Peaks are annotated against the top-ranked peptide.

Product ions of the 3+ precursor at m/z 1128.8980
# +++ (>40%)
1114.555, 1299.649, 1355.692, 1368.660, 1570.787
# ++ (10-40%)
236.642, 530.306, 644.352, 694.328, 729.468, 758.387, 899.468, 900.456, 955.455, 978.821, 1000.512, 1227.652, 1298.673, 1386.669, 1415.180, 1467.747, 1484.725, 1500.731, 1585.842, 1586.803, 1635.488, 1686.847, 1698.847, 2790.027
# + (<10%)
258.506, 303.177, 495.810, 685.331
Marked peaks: 303.177 [y2], 530.306 [y4], 644.352 [y5], 758.387 [y6], 1000.512 [y8], 1114.555 [y9], 1227.652 [y10], 1298.673 [y11], 1355.692 [y12], 1484.725 [y13], 1686.847 [y15], 899.468 [b9], 1299.649 [b13], 1386.669 [b14], 1570.787 [b16], 1698.847 [b17], 900.456 [b18(2+)], 1467.747 [y13-NH3], 1368.660 [b14-H2O], 685.331 [b14-NH3(2+)]
Assignment: GLTQASRNAN[+0.9840]DGISIAQTTEGALNEINNNLQR, 65% / GLTQASRN[+0.9840]ANDGISIAQTTEGALNEINNNLQR, 25% / GLTQ[+0.9840]ASRNANDGISIAQTTEGALNEINNNLQR, 5%
Positional isomers that this scan does not fully resolve.
Precursor neutral mass: 3383.672 Da

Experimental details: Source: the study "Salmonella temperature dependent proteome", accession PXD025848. Sample: Salmonella enterica subsp. enterica serovar Typhimurium str. 14028S. Sample conditions: strain: 14028s (NCTC 12023); genotype: wild type; material: whole cell lysate; treatment: growth temperature 20 °C; medium: LB medium. Proteins were subjected to digestion with trypsin. The spectra were recorded on Q Exactive.